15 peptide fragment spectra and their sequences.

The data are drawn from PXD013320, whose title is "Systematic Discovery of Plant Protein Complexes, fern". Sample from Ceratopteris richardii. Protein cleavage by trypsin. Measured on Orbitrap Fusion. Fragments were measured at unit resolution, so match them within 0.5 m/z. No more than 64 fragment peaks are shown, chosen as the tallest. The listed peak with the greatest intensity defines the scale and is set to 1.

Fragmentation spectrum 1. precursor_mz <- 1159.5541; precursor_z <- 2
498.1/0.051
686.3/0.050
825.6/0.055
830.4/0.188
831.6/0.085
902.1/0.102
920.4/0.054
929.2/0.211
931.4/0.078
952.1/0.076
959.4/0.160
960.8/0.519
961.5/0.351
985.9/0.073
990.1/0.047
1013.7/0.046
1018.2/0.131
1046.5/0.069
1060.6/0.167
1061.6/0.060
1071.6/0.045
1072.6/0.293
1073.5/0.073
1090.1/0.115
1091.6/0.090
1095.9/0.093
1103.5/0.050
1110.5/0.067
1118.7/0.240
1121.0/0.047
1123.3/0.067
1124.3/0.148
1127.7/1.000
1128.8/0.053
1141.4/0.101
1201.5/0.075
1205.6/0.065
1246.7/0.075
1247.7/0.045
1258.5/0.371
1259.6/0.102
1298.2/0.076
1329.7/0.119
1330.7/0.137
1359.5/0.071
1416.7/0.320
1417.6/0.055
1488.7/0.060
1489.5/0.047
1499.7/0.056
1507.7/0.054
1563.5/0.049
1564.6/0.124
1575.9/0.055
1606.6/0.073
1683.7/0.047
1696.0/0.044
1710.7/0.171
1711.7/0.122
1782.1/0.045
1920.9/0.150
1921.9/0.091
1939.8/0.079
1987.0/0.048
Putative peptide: LGINPIM(ox)M(ox)SAGELESGNAGEPAK
Posterior probability: 99%
Competing matches: none close
Peak annotations: 686.3 y7, 830.4 y9, 959.4 y10, 1072.6 y11, 1201.5 y12, 1258.5 y13, 1329.7 y14, 1416.7 y15, 1563.5 y16, 1710.7 y17, 1920.9 y19, 960.8 y19 2+, 1018.2 y20 2+, 1060.6 b10, 1246.7 b12, 1359.5 b13, 1488.7 b14, 1575.9 b15, 1987.0 b20-NH3, 831.6 y9 iso1, 1061.6 b10 iso1, 1073.5 y11 iso1, 1247.7 b12 iso1, 1259.6 y13 iso1, 1417.6 y15 iso1, 1489.5 b14 iso1, 1711.7 y17 iso1, 1921.9 y19 iso1

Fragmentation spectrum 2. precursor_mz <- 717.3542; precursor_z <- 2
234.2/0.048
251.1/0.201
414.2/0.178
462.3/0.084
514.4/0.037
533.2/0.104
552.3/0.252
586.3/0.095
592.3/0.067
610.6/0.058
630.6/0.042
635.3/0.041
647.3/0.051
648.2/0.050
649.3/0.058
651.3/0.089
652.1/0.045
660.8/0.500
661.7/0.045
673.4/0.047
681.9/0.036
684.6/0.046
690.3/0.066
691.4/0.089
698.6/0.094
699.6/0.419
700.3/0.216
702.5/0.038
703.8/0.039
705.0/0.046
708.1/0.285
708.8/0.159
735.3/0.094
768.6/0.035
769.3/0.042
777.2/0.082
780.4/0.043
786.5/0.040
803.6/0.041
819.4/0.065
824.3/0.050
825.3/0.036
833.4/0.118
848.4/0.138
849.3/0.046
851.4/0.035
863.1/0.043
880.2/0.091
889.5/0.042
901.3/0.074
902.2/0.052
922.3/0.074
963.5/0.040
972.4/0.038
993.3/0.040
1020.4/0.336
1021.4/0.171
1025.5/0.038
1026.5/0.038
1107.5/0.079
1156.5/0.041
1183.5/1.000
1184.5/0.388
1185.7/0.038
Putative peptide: LHYGDLSDASSLR
Posterior probability: 99%
Competing matches: none close
Peak annotations: 462.3 y4, 533.2 y5, 735.3 y7, 848.4 y8, 963.5 y9, 1020.4 y10, 1183.5 y11, 592.3 y11 2+, 660.8 y12 2+, 251.1 b2, 414.2 b3, 586.3 b5, 901.3 b8, 972.4 b9, 708.1 p-H2O 2+, 849.3 y8 iso1, 902.2 b8 iso1, 1021.4 y10 iso1, 1184.5 y11 iso1

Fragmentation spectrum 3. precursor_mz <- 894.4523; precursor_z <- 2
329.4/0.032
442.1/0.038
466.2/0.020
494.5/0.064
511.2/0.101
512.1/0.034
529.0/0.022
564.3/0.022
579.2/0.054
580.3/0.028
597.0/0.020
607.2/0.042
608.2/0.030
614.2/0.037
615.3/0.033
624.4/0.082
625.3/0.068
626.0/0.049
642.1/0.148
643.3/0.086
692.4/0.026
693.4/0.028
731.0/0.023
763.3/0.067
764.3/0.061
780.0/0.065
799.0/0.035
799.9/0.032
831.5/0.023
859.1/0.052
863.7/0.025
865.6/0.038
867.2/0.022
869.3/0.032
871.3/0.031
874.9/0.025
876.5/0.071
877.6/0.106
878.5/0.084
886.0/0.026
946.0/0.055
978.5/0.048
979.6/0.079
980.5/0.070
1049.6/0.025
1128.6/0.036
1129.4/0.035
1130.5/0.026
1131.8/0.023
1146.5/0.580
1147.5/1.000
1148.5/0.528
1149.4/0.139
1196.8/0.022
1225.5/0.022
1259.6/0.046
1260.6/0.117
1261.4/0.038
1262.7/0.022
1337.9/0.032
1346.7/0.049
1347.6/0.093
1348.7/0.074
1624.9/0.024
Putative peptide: VNDLSLPASQAQNTAMK
Posterior probability: 99%
Competing matches: none close
Peak annotations: 564.3 y5, 692.4 y6, 763.3 y7, 978.5 y9, 1049.6 y10, 1146.5 y11, 1259.6 y12, 1346.7 y13, 442.1 b4, 642.1 b6, 1128.6 y11-H2O, 511.2 b5-H2O, 624.4 b6-H2O, 614.2 a6

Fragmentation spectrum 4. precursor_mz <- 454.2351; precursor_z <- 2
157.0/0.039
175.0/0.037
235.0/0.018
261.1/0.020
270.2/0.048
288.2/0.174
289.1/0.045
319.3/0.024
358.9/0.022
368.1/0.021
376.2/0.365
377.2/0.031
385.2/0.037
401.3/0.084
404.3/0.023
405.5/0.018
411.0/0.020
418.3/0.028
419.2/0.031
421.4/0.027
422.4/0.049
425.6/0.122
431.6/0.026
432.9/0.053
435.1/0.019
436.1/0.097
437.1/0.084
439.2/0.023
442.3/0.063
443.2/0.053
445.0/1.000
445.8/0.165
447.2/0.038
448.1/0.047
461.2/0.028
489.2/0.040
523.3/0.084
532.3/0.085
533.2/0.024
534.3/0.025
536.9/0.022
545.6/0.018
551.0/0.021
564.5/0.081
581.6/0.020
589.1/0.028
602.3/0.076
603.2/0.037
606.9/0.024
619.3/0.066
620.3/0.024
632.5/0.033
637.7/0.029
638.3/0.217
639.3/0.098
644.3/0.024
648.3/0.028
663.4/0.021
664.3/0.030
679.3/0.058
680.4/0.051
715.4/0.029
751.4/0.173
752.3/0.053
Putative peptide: GVIDFGSGR
Posterior probability: 99%
Competing matches: none close
Peak annotations: 175.0 y1, 376.2 y4, 523.3 y5, 638.3 y6, 751.4 y7, 425.6 y8 2+, 270.2 b3, 385.2 b4, 532.3 b5, 715.4 b8-H2O, 445.0 p-H2O 2+, 377.2 y4 iso1, 533.2 b5 iso1, 639.3 y6 iso1, 752.3 y7 iso1

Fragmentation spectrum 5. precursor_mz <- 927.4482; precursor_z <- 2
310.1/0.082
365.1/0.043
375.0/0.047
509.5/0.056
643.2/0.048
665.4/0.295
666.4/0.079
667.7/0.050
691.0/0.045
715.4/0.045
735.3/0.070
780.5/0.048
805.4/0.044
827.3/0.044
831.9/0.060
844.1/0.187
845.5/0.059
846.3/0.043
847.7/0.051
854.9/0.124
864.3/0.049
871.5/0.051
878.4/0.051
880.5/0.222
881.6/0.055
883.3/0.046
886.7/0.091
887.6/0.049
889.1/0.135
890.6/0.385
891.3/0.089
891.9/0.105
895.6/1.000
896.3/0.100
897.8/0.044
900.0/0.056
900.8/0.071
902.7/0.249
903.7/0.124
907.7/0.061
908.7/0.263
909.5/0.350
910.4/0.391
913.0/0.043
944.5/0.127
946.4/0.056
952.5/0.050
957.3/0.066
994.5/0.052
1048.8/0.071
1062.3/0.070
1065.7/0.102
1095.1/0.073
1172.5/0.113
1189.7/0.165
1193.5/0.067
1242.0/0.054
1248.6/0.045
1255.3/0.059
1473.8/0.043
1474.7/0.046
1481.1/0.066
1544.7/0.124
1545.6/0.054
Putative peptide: APSETNNFLSKPEEYK
Posterior probability: 90%
Competing matches: none close
Peak annotations: 310.1 y2, 665.4 y5, 880.5 y7, 735.3 y12 2+, 891.9 y15 2+, 1189.7 b11, 1544.7 b14, 1172.5 b11-NH3, 666.4 y5 iso1, 881.6 y7 iso1, 1545.6 b14 iso1

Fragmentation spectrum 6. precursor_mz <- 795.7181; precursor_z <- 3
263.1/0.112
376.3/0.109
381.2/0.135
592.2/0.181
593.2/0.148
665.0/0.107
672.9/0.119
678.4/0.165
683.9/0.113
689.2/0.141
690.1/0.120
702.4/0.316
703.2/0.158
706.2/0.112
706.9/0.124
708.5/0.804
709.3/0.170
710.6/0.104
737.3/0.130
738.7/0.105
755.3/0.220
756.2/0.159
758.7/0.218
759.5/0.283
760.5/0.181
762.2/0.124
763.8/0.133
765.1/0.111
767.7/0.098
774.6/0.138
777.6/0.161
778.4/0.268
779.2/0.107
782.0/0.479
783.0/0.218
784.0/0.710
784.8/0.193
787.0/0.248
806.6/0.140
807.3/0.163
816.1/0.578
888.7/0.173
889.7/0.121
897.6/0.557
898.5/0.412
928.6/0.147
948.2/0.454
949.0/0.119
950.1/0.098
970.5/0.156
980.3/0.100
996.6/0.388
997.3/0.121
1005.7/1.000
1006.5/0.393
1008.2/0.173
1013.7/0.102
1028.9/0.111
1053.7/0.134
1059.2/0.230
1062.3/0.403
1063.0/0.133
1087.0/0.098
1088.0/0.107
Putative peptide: DFLDTYNTPDFAGFSVTIPHK
Posterior probability: 90%
Competing matches: none close
Peak annotations: 381.2 y3, 928.6 y8, 708.5 y13 2+, 816.1 y15 2+, 897.6 y16 2+, 948.2 y17 2+, 1005.7 y18 2+, 1062.3 y19 2+, 263.1 b2, 376.3 b3, 592.2 b5, 755.3 b6, 970.5 b8, 737.3 b6-H2O

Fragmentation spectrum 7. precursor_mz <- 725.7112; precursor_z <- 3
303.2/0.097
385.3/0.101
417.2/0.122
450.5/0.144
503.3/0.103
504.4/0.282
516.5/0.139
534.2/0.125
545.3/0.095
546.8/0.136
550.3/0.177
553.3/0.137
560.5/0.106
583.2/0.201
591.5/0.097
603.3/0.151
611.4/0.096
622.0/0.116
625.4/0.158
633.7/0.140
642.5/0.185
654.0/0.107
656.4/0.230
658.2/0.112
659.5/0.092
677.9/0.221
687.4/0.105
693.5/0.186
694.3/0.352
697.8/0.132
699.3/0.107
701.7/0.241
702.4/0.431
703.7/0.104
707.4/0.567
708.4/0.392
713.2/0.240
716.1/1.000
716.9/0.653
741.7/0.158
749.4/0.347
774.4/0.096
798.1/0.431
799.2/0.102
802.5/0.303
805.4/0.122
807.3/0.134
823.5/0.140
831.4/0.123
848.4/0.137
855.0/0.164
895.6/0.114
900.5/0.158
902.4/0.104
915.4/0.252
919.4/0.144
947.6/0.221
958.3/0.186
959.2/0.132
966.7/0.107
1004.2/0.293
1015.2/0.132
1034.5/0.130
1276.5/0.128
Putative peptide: APGGGQIIGLPANEHNYPELK
Posterior probability: 90%
Competing matches: none close
Peak annotations: 900.5 y7, 656.4 y11 2+, 713.2 y12 2+, 741.7 y13 2+, 798.1 y14 2+, 1004.2 y19 2+, 702.4 y20 3+, 694.3 b8, 1015.2 b20 2+

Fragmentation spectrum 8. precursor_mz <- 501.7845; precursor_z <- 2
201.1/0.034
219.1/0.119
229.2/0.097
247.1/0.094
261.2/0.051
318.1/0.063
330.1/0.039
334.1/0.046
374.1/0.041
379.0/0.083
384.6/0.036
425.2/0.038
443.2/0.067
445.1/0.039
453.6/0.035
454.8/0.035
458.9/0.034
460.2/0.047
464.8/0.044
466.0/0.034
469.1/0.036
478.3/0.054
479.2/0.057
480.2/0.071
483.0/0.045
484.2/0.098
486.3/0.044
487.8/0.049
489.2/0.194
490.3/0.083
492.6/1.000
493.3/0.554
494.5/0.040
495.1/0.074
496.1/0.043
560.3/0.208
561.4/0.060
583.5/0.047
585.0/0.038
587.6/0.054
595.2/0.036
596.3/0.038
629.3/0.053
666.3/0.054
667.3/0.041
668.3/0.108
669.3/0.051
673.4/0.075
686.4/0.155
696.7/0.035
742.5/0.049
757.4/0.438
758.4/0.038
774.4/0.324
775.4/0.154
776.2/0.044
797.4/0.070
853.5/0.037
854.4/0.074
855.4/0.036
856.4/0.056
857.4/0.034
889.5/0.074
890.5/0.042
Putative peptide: IDTLWLNK
Posterior probability: 99%
Competing matches: none close
Peak annotations: 261.2 y2, 374.1 y3, 560.3 y4, 673.4 y5, 774.4 y6, 889.5 y7, 229.2 b2, 330.1 b3, 443.2 b4, 629.3 b5, 742.5 b6, 856.4 b7, 757.4 y6-NH3, 379.0 y6-H2O 2+, 425.2 b4-H2O, 201.1 a2, 492.6 p-H2O 2+, 561.4 y4 iso1, 758.4 y6-NH3 iso1, 775.4 y6 iso1, 857.4 b7 iso1, 890.5 y7 iso1

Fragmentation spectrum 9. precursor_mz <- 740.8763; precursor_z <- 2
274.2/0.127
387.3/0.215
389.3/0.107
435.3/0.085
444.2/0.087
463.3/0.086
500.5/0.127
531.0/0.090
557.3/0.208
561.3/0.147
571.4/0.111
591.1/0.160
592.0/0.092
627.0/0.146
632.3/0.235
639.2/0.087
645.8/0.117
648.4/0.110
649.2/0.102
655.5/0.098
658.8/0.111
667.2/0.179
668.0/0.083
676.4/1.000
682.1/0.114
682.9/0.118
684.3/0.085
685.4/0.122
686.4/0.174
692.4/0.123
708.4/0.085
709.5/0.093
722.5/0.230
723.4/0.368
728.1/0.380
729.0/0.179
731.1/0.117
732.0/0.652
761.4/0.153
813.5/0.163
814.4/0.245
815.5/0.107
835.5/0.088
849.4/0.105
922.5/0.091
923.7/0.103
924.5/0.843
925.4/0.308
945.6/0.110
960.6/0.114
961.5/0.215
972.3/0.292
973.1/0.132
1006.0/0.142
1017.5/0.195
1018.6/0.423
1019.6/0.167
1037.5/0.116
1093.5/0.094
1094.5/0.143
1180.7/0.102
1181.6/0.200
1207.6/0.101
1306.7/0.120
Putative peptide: IDTNIYEGWTLR
Posterior probability: 99%
Competing matches: none close
Peak annotations: 389.3 y3, 632.3 y5, 761.4 y6, 924.5 y7, 1037.5 y8, 627.0 y10 2+, 444.2 b4, 557.3 b5, 849.4 b7, 1306.7 b11, 732.0 p-H2O 2+, 925.4 y7 iso1

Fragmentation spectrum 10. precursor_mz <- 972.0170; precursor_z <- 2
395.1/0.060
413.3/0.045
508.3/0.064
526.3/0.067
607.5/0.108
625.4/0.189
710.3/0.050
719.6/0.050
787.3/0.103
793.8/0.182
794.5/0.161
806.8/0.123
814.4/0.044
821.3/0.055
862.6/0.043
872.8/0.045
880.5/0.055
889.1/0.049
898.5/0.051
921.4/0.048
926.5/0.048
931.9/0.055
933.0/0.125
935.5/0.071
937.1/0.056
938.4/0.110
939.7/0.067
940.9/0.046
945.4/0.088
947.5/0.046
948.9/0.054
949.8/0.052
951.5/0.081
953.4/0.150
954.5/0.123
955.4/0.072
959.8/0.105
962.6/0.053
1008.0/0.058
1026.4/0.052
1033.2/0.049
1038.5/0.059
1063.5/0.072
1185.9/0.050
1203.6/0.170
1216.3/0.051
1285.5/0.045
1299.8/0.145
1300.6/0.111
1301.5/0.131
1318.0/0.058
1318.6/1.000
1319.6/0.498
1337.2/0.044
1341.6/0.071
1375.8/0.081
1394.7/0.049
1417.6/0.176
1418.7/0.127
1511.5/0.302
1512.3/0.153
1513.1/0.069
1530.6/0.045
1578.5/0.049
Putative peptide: SVLIIVPASGNAAAENAAM(ox)K
Posterior probability: 90%
Competing matches: none close
Peak annotations: 821.3 y8, 1063.5 y11, 1318.6 y14, 1417.6 y15, 413.3 b4, 526.3 b5, 625.4 b6, 880.5 b9, 1203.6 y13-H2O, 1301.5 y14-NH3, 395.1 b4-H2O, 508.3 b5-H2O, 607.5 b6-H2O, 862.6 b9-H2O, 1375.8 b15-H2O, 1319.6 y14 iso1, 1418.7 y15 iso1

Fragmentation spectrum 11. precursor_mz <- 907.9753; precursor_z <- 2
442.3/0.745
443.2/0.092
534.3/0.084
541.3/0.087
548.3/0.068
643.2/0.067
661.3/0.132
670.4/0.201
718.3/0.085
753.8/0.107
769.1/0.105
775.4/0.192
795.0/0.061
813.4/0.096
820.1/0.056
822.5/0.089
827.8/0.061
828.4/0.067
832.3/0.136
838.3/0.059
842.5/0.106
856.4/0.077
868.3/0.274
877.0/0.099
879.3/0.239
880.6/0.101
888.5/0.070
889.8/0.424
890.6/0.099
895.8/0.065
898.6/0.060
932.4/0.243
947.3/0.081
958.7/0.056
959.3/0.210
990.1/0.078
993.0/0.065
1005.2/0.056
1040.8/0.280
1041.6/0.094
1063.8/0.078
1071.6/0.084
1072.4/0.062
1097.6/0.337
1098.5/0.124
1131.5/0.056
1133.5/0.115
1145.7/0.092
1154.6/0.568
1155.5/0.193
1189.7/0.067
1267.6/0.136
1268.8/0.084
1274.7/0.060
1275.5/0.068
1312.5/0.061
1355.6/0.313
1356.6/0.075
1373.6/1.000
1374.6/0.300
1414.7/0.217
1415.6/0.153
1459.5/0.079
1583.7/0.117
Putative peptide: DSVVFLGGPSWEVPLGR
Posterior probability: 99%
Competing matches: none close
Peak annotations: 442.3 y4, 541.3 y5, 670.4 y6, 856.4 y7, 1097.6 y10, 1154.6 y11, 1267.6 y12, 1414.7 y13, 548.3 b5, 661.3 b6, 718.3 b7, 775.4 b8, 959.3 b10, 1145.7 b11, 1274.7 b12, 1373.6 b13, 1583.7 b15, 643.2 b6-H2O, 1355.6 b13-H2O, 443.2 y4 iso1, 1098.5 y10 iso1, 1155.5 y11 iso1, 1268.8 y12 iso1, 1374.6 b13 iso1, 1415.6 y13 iso1

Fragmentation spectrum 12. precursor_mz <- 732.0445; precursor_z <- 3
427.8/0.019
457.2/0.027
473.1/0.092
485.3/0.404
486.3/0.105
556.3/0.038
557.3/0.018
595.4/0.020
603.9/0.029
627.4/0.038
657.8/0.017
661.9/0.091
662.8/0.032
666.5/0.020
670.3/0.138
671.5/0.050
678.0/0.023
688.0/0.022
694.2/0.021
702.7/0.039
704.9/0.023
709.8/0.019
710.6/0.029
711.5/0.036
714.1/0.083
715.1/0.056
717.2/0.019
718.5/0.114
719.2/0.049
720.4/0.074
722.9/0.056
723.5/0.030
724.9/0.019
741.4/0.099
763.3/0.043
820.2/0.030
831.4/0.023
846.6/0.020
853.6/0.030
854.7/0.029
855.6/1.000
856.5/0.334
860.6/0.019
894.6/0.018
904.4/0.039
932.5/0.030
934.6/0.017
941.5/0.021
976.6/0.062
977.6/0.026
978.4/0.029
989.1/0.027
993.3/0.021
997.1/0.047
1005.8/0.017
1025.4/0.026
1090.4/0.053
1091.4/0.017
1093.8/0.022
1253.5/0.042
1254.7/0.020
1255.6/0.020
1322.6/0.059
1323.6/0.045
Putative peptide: AIGFIDDMINYSLANAPLQK
Posterior probability: 99%
Competing matches: none close
Peak annotations: 485.3 y4, 556.3 y5, 670.3 y6, 741.4 y7, 941.5 y9, 976.6 b9, 1090.4 b10, 1253.5 b11, 627.4 b11 2+, 855.6 b16 2+, 1322.6 b12-H2O, 661.9 b12-H2O 2+, 718.5 b13-H2O 2+, 486.3 y4 iso1, 557.3 y5 iso1, 671.5 y6 iso1, 977.6 b9 iso1, 1091.4 b10 iso1, 1254.7 b11 iso1, 1323.6 b12-H2O iso1

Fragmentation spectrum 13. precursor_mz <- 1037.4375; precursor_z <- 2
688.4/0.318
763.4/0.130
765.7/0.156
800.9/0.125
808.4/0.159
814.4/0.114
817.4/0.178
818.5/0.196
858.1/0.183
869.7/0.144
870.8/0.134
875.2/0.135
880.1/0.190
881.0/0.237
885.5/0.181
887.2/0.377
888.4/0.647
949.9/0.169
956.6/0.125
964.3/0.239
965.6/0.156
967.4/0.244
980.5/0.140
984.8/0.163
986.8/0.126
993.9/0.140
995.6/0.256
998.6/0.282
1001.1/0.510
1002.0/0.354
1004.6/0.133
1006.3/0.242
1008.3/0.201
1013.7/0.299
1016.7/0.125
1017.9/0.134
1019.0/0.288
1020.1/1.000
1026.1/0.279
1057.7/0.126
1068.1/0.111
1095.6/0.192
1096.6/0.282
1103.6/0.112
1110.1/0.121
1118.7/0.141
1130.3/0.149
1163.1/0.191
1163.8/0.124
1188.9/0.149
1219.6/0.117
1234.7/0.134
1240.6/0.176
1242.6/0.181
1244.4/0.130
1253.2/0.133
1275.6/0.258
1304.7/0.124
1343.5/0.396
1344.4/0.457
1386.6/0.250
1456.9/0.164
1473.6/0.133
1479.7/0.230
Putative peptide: ADDGGDTVTFMFESPNQDK
Posterior probability: 99%
Competing matches: none close
Peak annotations: 688.4 y6, 817.4 y7, 964.3 y8, 1095.6 y9, 1242.6 y10, 1343.5 y11, 887.2 y16 2+, 1386.6 b13, 1473.6 b14, 814.4 b9-H2O

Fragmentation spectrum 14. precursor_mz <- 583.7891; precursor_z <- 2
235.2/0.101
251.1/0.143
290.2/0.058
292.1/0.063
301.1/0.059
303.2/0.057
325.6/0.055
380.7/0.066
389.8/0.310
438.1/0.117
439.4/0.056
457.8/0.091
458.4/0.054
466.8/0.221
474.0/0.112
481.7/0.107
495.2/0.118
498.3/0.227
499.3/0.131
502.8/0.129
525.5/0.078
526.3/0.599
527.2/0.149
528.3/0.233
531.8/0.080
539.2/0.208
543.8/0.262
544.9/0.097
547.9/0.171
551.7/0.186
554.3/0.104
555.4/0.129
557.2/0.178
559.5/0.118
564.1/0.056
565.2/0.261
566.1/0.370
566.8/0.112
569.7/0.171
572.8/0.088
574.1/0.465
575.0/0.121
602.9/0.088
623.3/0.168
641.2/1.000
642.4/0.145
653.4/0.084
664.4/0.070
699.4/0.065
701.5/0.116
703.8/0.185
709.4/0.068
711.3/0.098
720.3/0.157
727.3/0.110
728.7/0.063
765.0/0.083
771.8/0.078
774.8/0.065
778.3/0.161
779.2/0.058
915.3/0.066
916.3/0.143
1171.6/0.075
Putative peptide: YAGPHPSPGGAR
Posterior probability: 99%
Competing matches: none close
Peak annotations: 303.2 y3, 641.2 y7, 778.3 y8, 389.8 y8 2+, 438.1 y9 2+, 466.8 y10 2+, 235.2 b2, 292.1 b3, 526.3 b5, 623.3 b6, 439.4 y5-H2O, 380.7 y8-H2O 2+, 915.3 y10-NH3, 527.2 b5 iso1, 642.4 y7 iso1, 779.2 y8 iso1

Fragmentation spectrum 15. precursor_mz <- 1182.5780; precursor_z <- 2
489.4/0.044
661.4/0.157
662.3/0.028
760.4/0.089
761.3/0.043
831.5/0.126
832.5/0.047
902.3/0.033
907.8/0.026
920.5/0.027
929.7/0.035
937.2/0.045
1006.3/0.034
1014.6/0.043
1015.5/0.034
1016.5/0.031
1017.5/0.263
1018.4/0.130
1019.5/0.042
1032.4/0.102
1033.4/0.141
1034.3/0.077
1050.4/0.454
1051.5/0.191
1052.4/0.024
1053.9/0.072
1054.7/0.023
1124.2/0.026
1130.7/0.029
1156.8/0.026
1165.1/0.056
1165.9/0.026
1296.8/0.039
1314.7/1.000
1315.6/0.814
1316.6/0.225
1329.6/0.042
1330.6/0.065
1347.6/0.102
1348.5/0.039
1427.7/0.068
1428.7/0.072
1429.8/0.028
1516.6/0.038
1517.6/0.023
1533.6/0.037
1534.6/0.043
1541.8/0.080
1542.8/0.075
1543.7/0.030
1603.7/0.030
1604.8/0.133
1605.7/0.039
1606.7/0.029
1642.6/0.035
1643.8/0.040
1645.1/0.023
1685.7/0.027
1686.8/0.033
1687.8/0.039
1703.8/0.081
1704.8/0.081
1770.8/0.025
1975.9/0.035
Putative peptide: VDEYSQTNIPSIWAVGDVTNR
Posterior probability: 99%
Competing matches: none close
Peak annotations: 489.4 y4, 661.4 y6, 760.4 y7, 831.5 y8, 1017.5 y9, 1314.7 y12, 1427.7 y13, 1541.8 y14, 1770.8 y16, 1050.4 b9, 1347.6 b12, 1533.6 b13, 1604.8 b14, 1703.8 b15, 1032.4 b9-H2O, 1033.4 b9-NH3, 1329.6 b12-H2O, 1330.6 b12-NH3, 1516.6 b13-NH3, 1685.7 b15-H2O, 1686.8 b15-NH3, 662.3 y6 iso1, 761.3 y7 iso1, 832.5 y8 iso1, 1018.4 y9 iso1, 1034.3 b9-NH3 iso1, 1051.5 b9 iso1, 1315.6 y12 iso1, 1348.5 b12 iso1, 1428.7 y13 iso1, 1517.6 b13-NH3 iso1, 1534.6 b13 iso1, 1542.8 y14 iso1, 1605.7 b14 iso1, 1687.8 b15-NH3 iso1, 1704.8 b15 iso1